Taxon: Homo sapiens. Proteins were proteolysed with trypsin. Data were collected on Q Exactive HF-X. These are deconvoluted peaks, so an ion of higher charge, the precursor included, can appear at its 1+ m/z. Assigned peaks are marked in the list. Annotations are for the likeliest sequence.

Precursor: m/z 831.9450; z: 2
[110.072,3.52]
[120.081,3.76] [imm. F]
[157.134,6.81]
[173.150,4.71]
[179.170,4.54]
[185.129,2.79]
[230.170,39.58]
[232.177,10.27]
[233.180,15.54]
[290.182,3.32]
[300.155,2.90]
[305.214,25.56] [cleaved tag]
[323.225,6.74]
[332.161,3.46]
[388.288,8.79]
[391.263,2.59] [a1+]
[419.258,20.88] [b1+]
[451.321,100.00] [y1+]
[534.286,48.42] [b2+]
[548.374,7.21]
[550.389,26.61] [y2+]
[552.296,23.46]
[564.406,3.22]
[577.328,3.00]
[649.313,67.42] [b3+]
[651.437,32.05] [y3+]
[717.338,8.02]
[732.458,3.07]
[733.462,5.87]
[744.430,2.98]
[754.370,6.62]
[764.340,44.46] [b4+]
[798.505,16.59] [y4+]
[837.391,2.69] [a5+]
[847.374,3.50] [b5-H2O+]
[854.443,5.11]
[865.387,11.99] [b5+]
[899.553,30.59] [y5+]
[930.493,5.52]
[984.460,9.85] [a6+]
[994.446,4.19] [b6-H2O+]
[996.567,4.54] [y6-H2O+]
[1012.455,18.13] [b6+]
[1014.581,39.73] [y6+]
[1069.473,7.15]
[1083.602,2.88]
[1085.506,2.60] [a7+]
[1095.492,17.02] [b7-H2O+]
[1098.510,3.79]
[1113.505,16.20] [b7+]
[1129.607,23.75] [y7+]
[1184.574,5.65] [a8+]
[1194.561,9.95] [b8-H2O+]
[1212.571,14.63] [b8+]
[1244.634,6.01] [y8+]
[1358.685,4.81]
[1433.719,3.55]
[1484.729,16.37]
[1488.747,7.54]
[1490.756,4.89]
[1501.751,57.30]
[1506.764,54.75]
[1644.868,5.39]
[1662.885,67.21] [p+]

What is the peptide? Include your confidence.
{"(+304.21)-NDN(+0.98)DTFTVK(+304.21)": "99%"}

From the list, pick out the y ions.
y1, y2, y3, y4, y5, y6, y7 and y8.

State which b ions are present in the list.
b1, b2, b3, b4, b5, b6, b7 and b8.